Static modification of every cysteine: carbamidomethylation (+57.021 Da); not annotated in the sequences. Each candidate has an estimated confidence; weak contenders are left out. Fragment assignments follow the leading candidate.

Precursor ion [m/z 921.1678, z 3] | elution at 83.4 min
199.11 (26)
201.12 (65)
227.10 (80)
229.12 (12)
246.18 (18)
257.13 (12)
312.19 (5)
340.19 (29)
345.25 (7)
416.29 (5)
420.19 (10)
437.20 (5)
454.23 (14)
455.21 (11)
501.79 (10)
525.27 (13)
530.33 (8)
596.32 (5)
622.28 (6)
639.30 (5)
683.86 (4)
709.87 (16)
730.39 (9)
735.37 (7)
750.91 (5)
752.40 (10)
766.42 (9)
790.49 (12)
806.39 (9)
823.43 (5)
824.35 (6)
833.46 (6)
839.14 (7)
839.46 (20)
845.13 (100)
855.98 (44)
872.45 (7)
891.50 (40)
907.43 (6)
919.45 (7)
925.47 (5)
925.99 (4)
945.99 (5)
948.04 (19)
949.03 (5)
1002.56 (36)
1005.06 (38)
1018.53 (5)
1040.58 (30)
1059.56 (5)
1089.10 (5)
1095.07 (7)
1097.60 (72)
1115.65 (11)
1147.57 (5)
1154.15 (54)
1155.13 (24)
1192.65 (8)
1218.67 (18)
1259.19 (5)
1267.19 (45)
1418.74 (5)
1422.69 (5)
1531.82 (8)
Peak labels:
  246.18 y2 +VK
  345.25 y3 +V
  416.29 y4 +A
  530.33 y5 +N
  790.49 y7 +FI
  1002.56 y9 +PD
  501.79 y9++
  1115.65 y10 +L
  750.91 y13++ +RND
  855.98 y15++ +PI
  891.50 y16++ +A
  948.04 y17++ +L
  1005.06 y18++ +N
  1040.58 y19++ +A
  1097.60 y20++ +N
  1154.15 y21++ +I
  1218.67 y22++ +E
  1267.19 y23++ +P
  845.13 y23+++
  229.12 b2 +DI
  455.21 b4 +PE
  1531.82 b14
  766.42 b14++
  1089.10 y20-NH3++
  437.20 b4-H2O
  735.37 b7-H2O
  201.12 a2
  199.11 int(PE-CO)
  227.10 int(PE)
  340.19 int(IPE)
  454.23 int(PEIN)
  525.27 int(PEINA)
  596.32 int(PIRND)
Proposed sequence: DIPEINANLAPIRNDLPDFINAVVK
Match probability: 99%
PTMs: none
Formula: C124H201N33O38
Calculated monoisotopic mass: 2760.4810 Da
Share of listed intensity explained: 78%
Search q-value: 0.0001
Source protein: Uncharacterized protein (PSYICH_LOCUS3231, A0A9P0CLP0)
Position in protein: 192-216
Protein's organism: Psylliodes chrysocephalus
Order not fixed by the main ion series: D1-I2, P11-I12, R13-N14, P17-D18, F19-I20, V24-K25

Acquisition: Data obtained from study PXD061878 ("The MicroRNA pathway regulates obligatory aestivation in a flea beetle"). Species sampled: Psylliodes chrysocephalus. The sample: material: whole body, adult females (pool of 4). The proteins had been digested by trypsin. Fragmentation was carried out by HCD, with Q Exactive as the instrument.